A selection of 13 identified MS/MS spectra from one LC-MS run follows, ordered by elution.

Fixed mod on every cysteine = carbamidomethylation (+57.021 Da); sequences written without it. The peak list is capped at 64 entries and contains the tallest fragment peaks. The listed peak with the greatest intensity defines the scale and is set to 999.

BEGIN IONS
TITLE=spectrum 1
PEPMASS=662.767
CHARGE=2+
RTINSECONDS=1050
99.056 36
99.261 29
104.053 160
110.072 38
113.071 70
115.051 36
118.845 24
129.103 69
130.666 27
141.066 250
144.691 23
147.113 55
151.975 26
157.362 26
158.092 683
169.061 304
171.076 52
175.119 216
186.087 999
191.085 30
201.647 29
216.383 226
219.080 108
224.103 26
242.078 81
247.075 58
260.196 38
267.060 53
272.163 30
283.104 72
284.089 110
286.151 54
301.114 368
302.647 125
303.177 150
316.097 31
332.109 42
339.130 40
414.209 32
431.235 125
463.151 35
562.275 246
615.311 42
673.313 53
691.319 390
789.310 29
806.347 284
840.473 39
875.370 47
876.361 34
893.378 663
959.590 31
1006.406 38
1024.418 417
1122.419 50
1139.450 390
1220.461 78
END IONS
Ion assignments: 175.119 = y1, 303.177 = y2, 431.235 = y3, 562.275 = y4, 691.319 = y5, 806.347 = y6, 893.378 = y7, 1024.418 = y8, 1139.450 = y9, 186.087 = b2, 301.114 = b3, 286.151 = y2-NH3, 414.209 = y3-NH3, 673.313 = y5-H2O, 875.370 = y7-H2O, 1006.406 = y8-H2O, 1122.419 = y9-NH3, 169.061 = b2-NH3, 283.104 = b3-H2O, 284.089 = b3-NH3, 158.092 = a2, 191.085 = int. MS-CO, 219.080 = int. MS, 247.075 = int. DM, 332.109 = int. SDE, 463.151 = int. MSDE, 104.053 = Imm-M
Leading candidate: NADMSDEMQQR (very strong, 99%)

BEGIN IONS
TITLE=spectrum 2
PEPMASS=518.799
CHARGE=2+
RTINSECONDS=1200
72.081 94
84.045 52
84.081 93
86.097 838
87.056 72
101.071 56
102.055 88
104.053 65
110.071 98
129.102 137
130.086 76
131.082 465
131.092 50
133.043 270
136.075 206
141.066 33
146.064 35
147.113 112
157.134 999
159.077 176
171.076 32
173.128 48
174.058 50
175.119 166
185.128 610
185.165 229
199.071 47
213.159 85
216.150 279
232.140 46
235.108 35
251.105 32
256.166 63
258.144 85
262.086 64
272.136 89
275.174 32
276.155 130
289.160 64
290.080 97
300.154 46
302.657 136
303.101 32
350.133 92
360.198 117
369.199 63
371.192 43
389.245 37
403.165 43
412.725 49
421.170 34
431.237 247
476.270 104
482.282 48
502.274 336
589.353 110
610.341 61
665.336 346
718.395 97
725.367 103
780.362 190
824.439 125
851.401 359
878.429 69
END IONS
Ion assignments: 175.119 = y1, 232.140 = y2, 369.199 = y3, 482.282 = y4, 610.341 = y5, 725.367 = y6, 824.439 = y7, 412.725 = y7++, 213.159 = b2, 185.165 = a2, 72.081 = Imm-V, 84.045 = Imm-Q-NH3, 86.097 = Imm-L/I, 101.071 = Imm-Q, 110.071 = Imm-H
Leading candidate: LVVDQLHGR (very strong, 99%)
Probable co-eluting peptide: SACELSIEK [z=2] - 147.113 = y1, 159.077 = b2, 276.155 = y2, 476.270 = y4, 589.353 = y5, 718.395 = y6, 878.429 = y7

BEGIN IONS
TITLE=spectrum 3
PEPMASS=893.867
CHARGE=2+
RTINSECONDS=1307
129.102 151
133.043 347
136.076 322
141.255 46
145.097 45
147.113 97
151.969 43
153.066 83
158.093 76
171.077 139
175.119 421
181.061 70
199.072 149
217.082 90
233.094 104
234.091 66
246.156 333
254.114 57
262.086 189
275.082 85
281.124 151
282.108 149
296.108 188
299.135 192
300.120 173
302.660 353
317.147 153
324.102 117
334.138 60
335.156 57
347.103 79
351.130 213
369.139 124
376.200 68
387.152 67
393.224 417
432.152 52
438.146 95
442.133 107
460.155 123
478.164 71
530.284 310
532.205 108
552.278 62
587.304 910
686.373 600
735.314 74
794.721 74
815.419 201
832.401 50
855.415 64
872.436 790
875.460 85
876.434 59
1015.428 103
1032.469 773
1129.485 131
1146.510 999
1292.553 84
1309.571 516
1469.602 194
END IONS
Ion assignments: 175.119 = y1, 246.156 = y2, 393.224 = y3, 530.284 = y4, 587.304 = y5, 686.373 = y6, 815.419 = y7, 872.436 = y8, 1032.469 = y9, 1146.510 = y10, 1309.571 = y11, 1469.602 = y12, 217.082 = b2, 478.164 = b4, 158.093 = y1-NH3, 376.200 = y3-NH3, 855.415 = y8-NH3, 1129.485 = y10-NH3, 1292.553 = y11-NH3, 199.072 = b2-H2O, 300.120 = b3-H2O, 234.091 = int. TC-CO, 262.086 = int. TC, 275.082 = int. NC, 296.108 = int. CY-CO, 324.102 = int. CY, 347.103 = int. CGE, 438.146 = int. CYN, 133.043 = Imm-C(cam), 136.076 = Imm-Y
Leading candidate: ESTCYNCGEVGHFAR (very strong, 99%)

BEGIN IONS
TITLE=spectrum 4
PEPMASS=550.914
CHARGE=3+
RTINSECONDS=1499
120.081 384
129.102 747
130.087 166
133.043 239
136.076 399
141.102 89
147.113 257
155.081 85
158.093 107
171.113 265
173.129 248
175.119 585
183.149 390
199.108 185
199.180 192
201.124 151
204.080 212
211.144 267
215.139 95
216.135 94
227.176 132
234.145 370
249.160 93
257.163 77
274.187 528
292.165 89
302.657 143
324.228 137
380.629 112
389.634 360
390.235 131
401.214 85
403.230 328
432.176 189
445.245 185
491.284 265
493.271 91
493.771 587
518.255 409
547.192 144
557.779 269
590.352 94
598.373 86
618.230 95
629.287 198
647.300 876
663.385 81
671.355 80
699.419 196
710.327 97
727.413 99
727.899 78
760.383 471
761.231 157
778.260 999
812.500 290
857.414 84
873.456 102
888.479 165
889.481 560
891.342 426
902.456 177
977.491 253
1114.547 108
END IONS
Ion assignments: 175.119 = y1, 274.187 = y2, 403.230 = y3, 518.255 = y4, 647.300 = y5, 760.383 = y6, 710.327 = y11++, 778.260 = b6, 389.634 = b6++, 891.342 = b7, 158.093 = y1-NH3, 257.163 = y2-NH3, 629.287 = y5-H2O, 761.231 = b6-NH3, 380.629 = b6-H2O++, 133.043 = a1, 204.080 = a2, 199.180 = int. LL-CO, 227.176 = int. LL, 547.192 = int. DRCD
Leading candidate: CADRCDLLEDEVR (very strong, 99%)
Probable co-eluting peptide: TPLLIHGSNEVTGVSK [z=3] - 147.113 = y1, 199.108 = b2, 234.145 = y2, 390.235 = y4, 491.284 = y5, 590.352 = y6, 977.491 = y10, 1114.547 = y11

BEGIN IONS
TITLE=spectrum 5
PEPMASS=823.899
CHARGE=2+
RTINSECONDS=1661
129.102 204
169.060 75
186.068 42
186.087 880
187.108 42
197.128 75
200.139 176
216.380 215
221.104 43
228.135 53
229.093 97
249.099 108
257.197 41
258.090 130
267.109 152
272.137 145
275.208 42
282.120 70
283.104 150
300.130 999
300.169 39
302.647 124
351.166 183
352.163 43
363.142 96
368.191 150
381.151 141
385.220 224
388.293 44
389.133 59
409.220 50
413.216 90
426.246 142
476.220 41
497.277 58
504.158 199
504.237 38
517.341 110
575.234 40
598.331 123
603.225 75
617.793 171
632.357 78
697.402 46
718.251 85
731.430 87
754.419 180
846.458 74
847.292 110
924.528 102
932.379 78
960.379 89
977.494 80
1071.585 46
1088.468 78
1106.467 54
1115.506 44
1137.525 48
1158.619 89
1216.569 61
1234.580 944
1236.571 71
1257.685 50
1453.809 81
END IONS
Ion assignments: 275.208 = y2, 388.293 = y3, 517.341 = y4, 632.357 = y5, 731.430 = y6, 846.458 = y7, 977.494 = y8, 1137.525 = y9, 1234.580 = y10, 617.793 = y10++, 186.087 = b2, 300.130 = b3, 413.216 = b4, 129.102 = y1-H2O, 257.197 = y2-H2O, 1216.569 = y10-H2O, 169.060 = b2-NH3, 282.120 = b3-H2O, 283.104 = b3-NH3, 272.137 = a3, 385.220 = a4, 200.139 = int. NI-CO, 228.135 = int. NI, 229.093 = int. NN, 258.090 = int. PC, 389.133 = int. PCM, 504.158 = int. PCMD, 603.225 = int. PCMDV, 718.251 = int. PCMDVD
Leading candidate: ANNIPCMDVDELKK (very strong, 99%)
Probable co-eluting peptide: EHNIGPNKKPVVSFVAGVTAPPGR [z=3] - 267.109 = b2, 381.151 = b3, 426.246 = y4, 598.331 = y6, 697.402 = y7, 754.419 = y8, 924.528 = y10, 1158.619 = y12, 1453.809 = y15

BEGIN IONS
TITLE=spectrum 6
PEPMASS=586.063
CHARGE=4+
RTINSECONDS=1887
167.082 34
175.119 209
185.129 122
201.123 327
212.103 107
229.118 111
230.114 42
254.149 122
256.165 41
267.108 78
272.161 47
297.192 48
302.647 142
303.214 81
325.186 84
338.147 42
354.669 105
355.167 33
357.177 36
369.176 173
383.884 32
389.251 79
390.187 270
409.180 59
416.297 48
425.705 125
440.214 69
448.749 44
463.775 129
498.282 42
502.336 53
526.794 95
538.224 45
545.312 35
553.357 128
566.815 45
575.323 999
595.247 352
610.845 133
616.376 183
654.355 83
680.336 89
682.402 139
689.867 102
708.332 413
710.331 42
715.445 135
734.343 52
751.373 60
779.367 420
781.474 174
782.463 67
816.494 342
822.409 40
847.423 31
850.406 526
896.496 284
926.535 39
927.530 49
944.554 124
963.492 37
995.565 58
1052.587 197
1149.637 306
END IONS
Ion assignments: 175.119 = y1, 303.214 = y2, 416.297 = y3, 553.357 = y4, 682.402 = y5, 781.474 = y6, 896.496 = y7, 448.749 = y7++, 995.565 = y8, 498.282 = y8++, 1052.587 = y9, 526.794 = y9++, 1149.637 = y10, 575.323 = y10++, 383.884 = y10+++, 610.845 = y11++, 654.355 = y12++, 689.867 = y13++, 545.312 = y16+++, 267.108 = b2, 338.147 = b3, 409.180 = b4, 538.224 = b5, 595.247 = b6, 708.332 = b7, 354.669 = b7++, 779.367 = b8, 390.187 = b8++, 850.406 = b9, 425.705 = b9++, 963.492 = b10, 566.815 = y10-NH3++, 680.336 = a7, 751.373 = a8, 822.409 = a9, 185.129 = int. LA, 212.103 = int. ASA-H2O, 230.114 = int. ASA, 254.149 = int. PGV, 256.165 = int. LAA, 272.161 = int. LAS, 325.186 = int. APGV, 369.176 = int. PGVD
Leading candidate: HEAAEGLAALASAPGVDVEHIKR (very strong, 99%)
Probable co-eluting peptide: DLQTINITVR [z=2] - 229.118 = b2, 357.177 = b3, 715.445 = y6, 816.494 = y7, 944.554 = y8

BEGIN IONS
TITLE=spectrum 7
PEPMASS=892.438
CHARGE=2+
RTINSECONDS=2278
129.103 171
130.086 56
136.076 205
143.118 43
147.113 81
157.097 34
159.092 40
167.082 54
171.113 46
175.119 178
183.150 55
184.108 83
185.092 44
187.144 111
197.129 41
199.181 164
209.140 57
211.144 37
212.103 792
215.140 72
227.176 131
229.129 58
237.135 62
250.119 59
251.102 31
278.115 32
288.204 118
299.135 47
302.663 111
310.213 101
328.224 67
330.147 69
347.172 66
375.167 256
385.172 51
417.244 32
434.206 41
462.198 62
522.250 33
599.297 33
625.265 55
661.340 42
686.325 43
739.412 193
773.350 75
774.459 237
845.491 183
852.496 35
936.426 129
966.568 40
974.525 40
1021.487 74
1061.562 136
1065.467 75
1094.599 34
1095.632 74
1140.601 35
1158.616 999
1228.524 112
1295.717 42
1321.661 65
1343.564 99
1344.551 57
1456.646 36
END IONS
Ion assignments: 175.119 = y1, 599.297 = y4, 686.325 = y5, 773.350 = y6, 936.426 = y7, 1065.467 = y8, 1228.524 = y9, 1343.564 = y10, 1456.646 = y11, 227.176 = b2, 328.224 = b3, 310.213 = b3-H2O, 199.181 = a2, 136.076 = Imm-Y
Leading candidate: LLTIDYEYSSYNFR (strong, 90%)
Probable co-eluting peptide: YSPNYPSEAPLFEIR [z=2] - 251.102 = b2, 288.204 = y2, 417.244 = y3, 462.198 = b4, 625.265 = b5, 845.491 = y7, 1061.562 = y9, 1158.616 = y10

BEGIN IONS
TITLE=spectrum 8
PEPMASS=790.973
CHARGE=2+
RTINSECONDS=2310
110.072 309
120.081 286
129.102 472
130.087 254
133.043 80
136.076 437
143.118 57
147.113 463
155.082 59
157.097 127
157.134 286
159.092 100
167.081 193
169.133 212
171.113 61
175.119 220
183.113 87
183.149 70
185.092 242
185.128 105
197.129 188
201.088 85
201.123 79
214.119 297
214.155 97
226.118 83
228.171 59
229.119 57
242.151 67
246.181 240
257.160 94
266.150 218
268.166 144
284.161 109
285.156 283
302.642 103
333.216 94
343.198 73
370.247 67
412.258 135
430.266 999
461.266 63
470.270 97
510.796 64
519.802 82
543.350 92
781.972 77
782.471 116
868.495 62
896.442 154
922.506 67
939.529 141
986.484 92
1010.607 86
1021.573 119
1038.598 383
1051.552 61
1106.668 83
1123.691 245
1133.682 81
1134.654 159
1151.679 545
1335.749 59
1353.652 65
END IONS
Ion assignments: 147.113 = y1, 246.181 = y2, 333.216 = y3, 430.266 = y4, 543.350 = y5, 242.151 = b2, 868.495 = b7, 939.529 = b8, 1038.598 = b9, 519.802 = b9++, 1151.679 = b10, 1335.749 = b12, 129.102 = y1-H2O, 130.087 = y1-NH3, 228.171 = y2-H2O, 412.258 = y4-H2O, 922.506 = b8-NH3, 461.266 = b8-H2O++, 1021.573 = b9-NH3, 510.796 = b9-H2O++, 1133.682 = b10-H2O, 1134.654 = b10-NH3, 214.155 = a2, 1010.607 = a9, 1123.691 = a10, 781.972 = prec-H2O++, 782.471 = prec-NH3++, 143.118 = int. AV-CO, 157.097 = int. PS-CO, 167.081 = int. PS-H2O, 171.113 = int. AV, 185.092 = int. PS, 201.088 = int. EA, 201.123 = int. LD-CO, 229.119 = int. LD, 266.150 = int. PSV-H2O, 284.161 = int. PSV, 470.270 = int. RLEA
Leading candidate: QILDRLEAVIPSVK (very strong, 99%)

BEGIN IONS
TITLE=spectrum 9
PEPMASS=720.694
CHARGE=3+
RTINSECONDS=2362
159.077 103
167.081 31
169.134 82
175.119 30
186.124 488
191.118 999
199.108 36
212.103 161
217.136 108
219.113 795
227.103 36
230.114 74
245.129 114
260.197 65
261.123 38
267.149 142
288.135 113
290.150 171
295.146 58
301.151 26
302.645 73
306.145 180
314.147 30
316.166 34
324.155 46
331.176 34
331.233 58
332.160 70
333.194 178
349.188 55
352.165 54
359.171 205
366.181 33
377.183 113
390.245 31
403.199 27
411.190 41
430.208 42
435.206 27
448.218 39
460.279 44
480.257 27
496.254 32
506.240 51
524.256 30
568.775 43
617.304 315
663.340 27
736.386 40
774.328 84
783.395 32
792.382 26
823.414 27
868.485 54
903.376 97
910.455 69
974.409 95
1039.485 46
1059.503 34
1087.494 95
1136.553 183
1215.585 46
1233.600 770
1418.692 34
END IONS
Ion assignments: 260.197 = y2, 331.233 = y3, 460.279 = y4, 736.386 = y6, 823.414 = y7, 910.455 = y8, 1039.485 = y9, 1136.553 = y10, 568.775 = y10++, 1233.600 = y11, 617.304 = y11++, 783.395 = y14++, 219.113 = b2, 290.150 = b3, 377.183 = b4, 448.218 = b5, 1215.585 = y11-H2O, 359.171 = b4-H2O, 430.208 = b5-H2O, 191.118 = a2, 349.188 = a4, 159.077 = int. AS, 186.124 = int. GK, 199.108 = int. PE-CO, 212.103 = int. ASA-H2O, 227.103 = int. PE, 230.114 = int. ASA, 267.149 = int. FF-CO, 288.135 = int. FAS-H2O, 295.146 = int. FF, 306.145 = int. FAS, 324.155 = int. PPE, 333.194 = int. FGK, 352.165 = int. FFG, 366.181 = int. AFF, 411.190 = int. PPES, 480.257 = int. FFGK
Leading candidate: AFASAFFGKPPESSFEEALK (very strong, 99%)

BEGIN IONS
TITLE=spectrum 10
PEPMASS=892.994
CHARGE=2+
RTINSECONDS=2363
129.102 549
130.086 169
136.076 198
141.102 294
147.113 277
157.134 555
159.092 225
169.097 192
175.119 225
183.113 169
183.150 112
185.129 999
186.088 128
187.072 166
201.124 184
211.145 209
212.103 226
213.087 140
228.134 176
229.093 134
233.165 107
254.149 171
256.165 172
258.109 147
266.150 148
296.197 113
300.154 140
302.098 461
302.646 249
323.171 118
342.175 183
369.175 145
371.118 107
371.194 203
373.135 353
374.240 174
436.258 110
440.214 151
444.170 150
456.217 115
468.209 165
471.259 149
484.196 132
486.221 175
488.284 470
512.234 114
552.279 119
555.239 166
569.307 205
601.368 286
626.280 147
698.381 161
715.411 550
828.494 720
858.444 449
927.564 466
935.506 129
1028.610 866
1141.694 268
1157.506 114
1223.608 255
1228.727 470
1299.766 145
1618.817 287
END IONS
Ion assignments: 147.113 = y1, 374.240 = y3, 488.284 = y4, 601.368 = y5, 715.411 = y6, 828.494 = y7, 927.564 = y8, 1028.610 = y9, 1141.694 = y10, 1228.727 = y11, 1299.766 = y12, 185.129 = b2, 256.165 = b3, 371.194 = b4, 486.221 = b5, 129.102 = y1-H2O, 130.086 = y1-NH3, 471.259 = y4-NH3, 698.381 = y6-NH3, 468.209 = b5-H2O, 626.280 = b7-H2O, 157.134 = a2, 183.113 = int. SL-H2O, 187.072 = int. AD, 201.124 = int. SL, 228.134 = int. LN, 229.093 = int. NN, 258.109 = int. AAD, 302.098 = int. ADD, 342.175 = int. NLN, 373.135 = int. AADD, 456.217 = int. NLNN
Leading candidate: LAADDASLTVLNLNNIK (very strong, 99%)

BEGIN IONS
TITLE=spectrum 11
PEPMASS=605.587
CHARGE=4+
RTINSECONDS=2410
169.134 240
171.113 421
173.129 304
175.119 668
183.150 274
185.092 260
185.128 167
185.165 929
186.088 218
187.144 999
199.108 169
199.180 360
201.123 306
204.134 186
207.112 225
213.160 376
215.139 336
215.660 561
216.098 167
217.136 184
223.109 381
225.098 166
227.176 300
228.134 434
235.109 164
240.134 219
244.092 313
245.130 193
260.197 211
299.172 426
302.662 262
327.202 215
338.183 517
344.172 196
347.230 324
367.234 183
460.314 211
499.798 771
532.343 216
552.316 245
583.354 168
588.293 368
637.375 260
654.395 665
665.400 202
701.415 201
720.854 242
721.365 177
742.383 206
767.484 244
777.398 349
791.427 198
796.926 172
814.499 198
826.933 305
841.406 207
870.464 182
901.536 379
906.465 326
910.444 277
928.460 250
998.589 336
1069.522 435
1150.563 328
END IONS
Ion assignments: 260.197 = y2, 347.230 = y3, 460.314 = y4, 791.427 = y7, 906.465 = y8, 1069.522 = y9, 720.854 = y12++, 777.398 = y13++, 826.933 = y14++, 583.354 = b6, 654.395 = b7, 767.484 = b8, 637.375 = b7-NH3
Leading candidate: GKGLLNAIVINEKYDAMEISLK (very strong, 99%)
Probable co-eluting peptide: VLPSIVNEVLK [z=2] - 213.160 = b2, 701.415 = y6, 814.499 = y7, 901.536 = y8, 998.589 = y9

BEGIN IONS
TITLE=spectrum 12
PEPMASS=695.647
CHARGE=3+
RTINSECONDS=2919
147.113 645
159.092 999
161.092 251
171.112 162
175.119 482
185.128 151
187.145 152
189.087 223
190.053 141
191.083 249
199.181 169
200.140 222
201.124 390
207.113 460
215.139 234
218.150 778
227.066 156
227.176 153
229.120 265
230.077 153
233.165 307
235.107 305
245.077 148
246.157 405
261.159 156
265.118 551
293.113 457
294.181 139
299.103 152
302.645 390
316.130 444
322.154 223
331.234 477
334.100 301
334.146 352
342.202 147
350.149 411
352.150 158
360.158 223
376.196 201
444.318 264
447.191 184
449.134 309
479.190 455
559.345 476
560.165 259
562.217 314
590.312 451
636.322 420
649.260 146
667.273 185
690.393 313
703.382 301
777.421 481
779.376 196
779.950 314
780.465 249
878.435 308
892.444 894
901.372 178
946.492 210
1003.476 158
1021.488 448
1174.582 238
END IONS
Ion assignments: 147.113 = y1, 218.150 = y2, 331.234 = y3, 444.318 = y4, 559.345 = y5, 777.421 = y7, 892.444 = y8, 1021.488 = y9, 189.087 = b2, 352.150 = b3, 667.273 = b5, 901.372 = b7, 200.140 = y2-H2O, 201.124 = y2-NH3, 1003.476 = y9-H2O, 649.260 = b5-H2O, 161.092 = a2, 342.202 = int. DLI, 360.158 = int. MDL, 447.191 = int. SMDL, 449.134 = int. DSMD, 479.190 = int. YWE, 159.092 = Imm-W
Leading candidate: STYWEYAYEDSMDLIAK (very strong, 99%)

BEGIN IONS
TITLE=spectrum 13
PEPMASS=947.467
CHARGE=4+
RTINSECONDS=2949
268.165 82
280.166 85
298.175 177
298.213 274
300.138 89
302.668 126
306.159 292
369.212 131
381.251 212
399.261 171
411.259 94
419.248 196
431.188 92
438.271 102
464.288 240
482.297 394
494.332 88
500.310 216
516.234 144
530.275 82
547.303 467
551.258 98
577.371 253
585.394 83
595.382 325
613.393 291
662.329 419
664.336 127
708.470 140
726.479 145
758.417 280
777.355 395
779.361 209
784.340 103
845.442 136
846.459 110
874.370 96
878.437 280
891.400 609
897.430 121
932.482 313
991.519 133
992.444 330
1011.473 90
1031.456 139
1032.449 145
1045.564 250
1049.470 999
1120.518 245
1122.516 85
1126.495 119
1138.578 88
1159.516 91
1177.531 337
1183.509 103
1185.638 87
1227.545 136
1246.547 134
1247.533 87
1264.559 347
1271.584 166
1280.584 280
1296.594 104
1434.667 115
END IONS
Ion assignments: 306.159 = y2, 419.248 = y3, 547.303 = y4, 662.329 = y5, 777.355 = y6, 891.400 = y7, 992.444 = y8, 1049.470 = y9, 1120.518 = y10, 1177.531 = y11, 1264.559 = y12, 1434.667 = y14, 1280.584 = y24++, 298.213 = b3, 399.261 = b4, 500.310 = b5, 613.393 = b6, 726.479 = b7, 530.275 = y4-NH3, 874.370 = y7-NH3, 1031.456 = y9-H2O, 1032.449 = y9-NH3, 516.234 = y9-H2O++, 1159.516 = y11-H2O, 1246.547 = y12-H2O, 1247.533 = y12-NH3, 1122.516 = y21-NH3++, 1271.584 = y24-H2O++, 381.251 = b4-H2O, 482.297 = b5-H2O, 595.382 = b6-H2O, 708.470 = b7-H2O, 585.394 = a6, 300.138 = int. PMA, 431.188 = int. NTNT
Leading candidate: ALLTTLLANTNTPMAFAEHLNDGLSGAGTNDDQLMR (very strong, 99%)

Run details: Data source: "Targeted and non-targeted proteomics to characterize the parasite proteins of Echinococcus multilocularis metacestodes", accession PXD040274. The sample derives from Echinococcus multilocularis. Experimental condition: material: metacestode vesicle tissue; method: nanoLC C18, Q Exactive, data-dependent label-free. The proteins had been digested by trypsin. The experiment used HCD for fragmentation.